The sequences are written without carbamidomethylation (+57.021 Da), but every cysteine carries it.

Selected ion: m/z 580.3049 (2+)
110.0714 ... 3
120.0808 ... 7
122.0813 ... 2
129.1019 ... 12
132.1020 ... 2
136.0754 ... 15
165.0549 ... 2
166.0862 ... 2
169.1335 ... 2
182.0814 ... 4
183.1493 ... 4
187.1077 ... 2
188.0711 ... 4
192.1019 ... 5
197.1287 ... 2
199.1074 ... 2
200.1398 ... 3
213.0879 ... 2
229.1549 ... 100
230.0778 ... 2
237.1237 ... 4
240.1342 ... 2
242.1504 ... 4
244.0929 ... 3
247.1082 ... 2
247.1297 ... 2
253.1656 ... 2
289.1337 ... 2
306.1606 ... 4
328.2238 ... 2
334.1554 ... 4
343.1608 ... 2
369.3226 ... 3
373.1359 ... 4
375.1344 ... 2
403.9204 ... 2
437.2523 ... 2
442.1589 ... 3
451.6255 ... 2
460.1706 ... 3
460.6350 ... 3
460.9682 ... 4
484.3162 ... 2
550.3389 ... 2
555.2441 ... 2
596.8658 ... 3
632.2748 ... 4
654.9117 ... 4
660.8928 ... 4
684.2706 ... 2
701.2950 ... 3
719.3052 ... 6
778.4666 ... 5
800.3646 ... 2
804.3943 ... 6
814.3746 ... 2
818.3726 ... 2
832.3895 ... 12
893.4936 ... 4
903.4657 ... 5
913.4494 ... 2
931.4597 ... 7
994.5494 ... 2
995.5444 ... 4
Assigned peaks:
mz,ion
132.1020,y1 +L
229.1549,y2 +P
328.2238,y3 +V
632.2748,b5
719.3052,b6 +S
832.3895,b7 +I
931.4597,b8 +V
701.2950,b6-H2O
814.3746,b7-H2O
913.4494,b8-H2O
804.3943,a7
903.4657,a8
169.1335,int VP-CO
197.1287,int VP
244.0929,int NE
373.1359,int NEE
375.1344,int MNE
460.1706,int NEES
Proposed peptide: KMNEESIVPL (very strong)
Modified residues: none | Chemical formula: C50H86N12O17S | Calculated monoisotopic mass: 1158.5955 Da | Backbone bonds with an ion: 5 of 9 | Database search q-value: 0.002 | Organism: Caenorhabditis elegans | Observed mass: 1158.595 Da | Stretches of unproven order: K1-E5

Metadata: Species: Caenorhabditis elegans. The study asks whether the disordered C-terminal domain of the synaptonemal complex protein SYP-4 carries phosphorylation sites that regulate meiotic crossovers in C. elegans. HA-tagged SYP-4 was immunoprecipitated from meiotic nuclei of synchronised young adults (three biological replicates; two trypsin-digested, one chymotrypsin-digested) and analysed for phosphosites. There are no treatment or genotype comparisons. Proteins were subjected to digestion with chymotrypsin.